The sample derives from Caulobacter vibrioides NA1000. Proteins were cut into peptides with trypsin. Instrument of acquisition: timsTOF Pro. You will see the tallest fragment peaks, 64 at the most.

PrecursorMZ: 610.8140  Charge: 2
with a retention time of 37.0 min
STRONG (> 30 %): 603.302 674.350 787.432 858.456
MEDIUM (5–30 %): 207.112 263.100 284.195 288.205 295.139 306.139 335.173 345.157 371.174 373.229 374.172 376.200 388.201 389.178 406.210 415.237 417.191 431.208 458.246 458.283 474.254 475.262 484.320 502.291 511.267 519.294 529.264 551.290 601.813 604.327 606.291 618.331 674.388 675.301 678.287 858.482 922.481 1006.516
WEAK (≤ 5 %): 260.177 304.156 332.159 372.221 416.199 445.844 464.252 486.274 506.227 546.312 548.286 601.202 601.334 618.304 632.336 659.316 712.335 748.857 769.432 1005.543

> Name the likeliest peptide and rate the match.
GASFALAEADLR (99%)

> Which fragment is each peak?
288.205 (y(2)) | 603.302 (y(5)) | 674.350 (y(6)) | 787.432 (y(7)) | 858.456 (y(8)) | 1005.543 (y(9)) | 618.331 (b(7)) | 769.432 (y(7)-H2O) | 345.157 (b(4)-H2O) | 416.199 (b(5)-H2O) | 601.813 (prec-H2O 2+)

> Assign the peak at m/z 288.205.
The identity of the m/z 288.205 peak is y(2): the last 2 residues (LR), charge 1+.

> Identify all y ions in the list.
y2, y5, y6, y7, y8 and y9.

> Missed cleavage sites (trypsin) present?
Count: 0.

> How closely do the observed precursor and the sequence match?
The expected m/z is 610.8171, making the error -5.1 ppm.